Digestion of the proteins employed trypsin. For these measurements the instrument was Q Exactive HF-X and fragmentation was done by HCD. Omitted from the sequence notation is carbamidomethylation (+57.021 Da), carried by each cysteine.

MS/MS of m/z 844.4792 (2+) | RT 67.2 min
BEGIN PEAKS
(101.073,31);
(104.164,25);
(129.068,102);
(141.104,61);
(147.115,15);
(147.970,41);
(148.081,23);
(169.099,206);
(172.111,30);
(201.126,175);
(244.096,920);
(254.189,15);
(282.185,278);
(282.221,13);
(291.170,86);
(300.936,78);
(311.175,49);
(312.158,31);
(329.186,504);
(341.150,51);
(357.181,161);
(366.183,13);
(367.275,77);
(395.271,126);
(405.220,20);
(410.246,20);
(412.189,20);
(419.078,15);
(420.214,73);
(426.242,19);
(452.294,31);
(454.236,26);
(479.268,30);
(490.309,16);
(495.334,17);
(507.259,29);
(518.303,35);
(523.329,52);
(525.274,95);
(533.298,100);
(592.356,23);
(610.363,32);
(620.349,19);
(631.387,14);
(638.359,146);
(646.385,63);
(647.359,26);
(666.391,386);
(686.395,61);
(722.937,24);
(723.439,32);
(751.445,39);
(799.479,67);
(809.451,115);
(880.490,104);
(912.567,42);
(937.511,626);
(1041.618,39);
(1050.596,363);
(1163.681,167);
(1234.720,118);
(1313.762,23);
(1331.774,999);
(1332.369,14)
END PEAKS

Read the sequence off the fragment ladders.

The precursor appears at m/z 844.4792 with charge 2+; its neutral mass is 1686.944 Da.

Stepping through the y ions from the C-terminus, beginning from water plus a proton (19.018):
y1 147.115: +128.097 = K
y3 291.170: +144.055 = a gap that fits G + S (order open)
y4 420.214: +129.044 = E
y5 533.298: +113.084 = L/I
y6 646.385: +113.087 = L/I
y7 809.451: +163.066 = Y
y8 880.490: +71.039 = A
y9 937.511: +57.021 = G
y10 1050.596: +113.085 = L/I
y11 1163.681: +113.085 = L/I
y12 1234.720: +71.039 = A
y13 1331.774: +97.054 = P
Last y -> MH+ (whole peptide): 356.18 = a gap, not read here

b series, N-terminal end first, starting from the mass of a proton (1.007):
b ion 129.068: +128.061 = a gap that fits Q, or A + G (order open)
b ion 244.096: +115.028 = D
b ion 357.181: +113.085 = L/I
b ion 454.236: +97.055 = P
b ion 525.274: +71.038 = A
b ion 638.359: +113.085 = L/I
b ion 751.445: +113.086 = L/I

The steps fix <128.061>DLPALLGAYLLE<144.055>K, where a mass stands for residues that they leave open. L is written for L/I.

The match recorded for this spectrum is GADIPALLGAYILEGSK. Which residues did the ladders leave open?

The gap of 128.061 is GA, calculated 128.059.
The gap of 144.055 is GS, calculated 144.053.
Its calculated mass is 1686.919 Da, and the precursor gives 1686.944.

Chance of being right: 99%
Identified fragments:
ion	m/z
a2	101.07
b2	129.07
internal PA-CO	141.10
y1	147.12
internal PA	169.10
b3	244.10
internal IPA	282.19
y3	291.17
a4	329.19
b4	357.18
internal IPAL	395.27
internal LGAY	405.22
y4	420.21
a5	426.24
internal PALLG	452.29
b5	454.24
b6-H2O	507.26
internal PALLGA	523.33
b6	525.27
y5	533.30
a7	610.36
b7-H2O	620.35
b7	638.36
y6	646.39
y13 2+	666.39
y14 2+	722.94
y14 2+ isotope	723.44
b8	751.45
y7	809.45
y8	880.49
y9	937.51
y10	1050.60
y11	1163.68
y12	1234.72
y13-H2O	1313.76
y13	1331.77